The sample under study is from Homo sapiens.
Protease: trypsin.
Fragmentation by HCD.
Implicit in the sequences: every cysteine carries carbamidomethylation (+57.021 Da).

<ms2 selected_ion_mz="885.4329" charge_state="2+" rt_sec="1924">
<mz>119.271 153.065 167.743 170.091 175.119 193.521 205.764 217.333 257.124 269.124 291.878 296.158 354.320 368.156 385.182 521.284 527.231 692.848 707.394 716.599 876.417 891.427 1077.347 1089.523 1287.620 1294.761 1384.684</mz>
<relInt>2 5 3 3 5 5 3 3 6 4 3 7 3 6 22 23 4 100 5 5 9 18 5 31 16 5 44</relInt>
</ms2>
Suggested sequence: (+42.01)-GASQPPTPTPASDAFQR, probability 90%
Mods: acetylation on the N-terminus
Formula: C76H116N22O27
Mass error: +7.5 ppm
Intensity explained: 76%
Protein: Oncostatin-M (OSM, P13725)
Taxon: Homo sapiens
Labelled peaks: y1+ (175.119); y4+ (521.284); y8+ (891.427); y10+ (1089.523); y12+ (1287.620); y13+ (1384.684); y13++ (692.848); b2-H2O+ (153.065); b4-H2O+ (368.156); parent-H2O++ (876.417); int. PPT (296.158)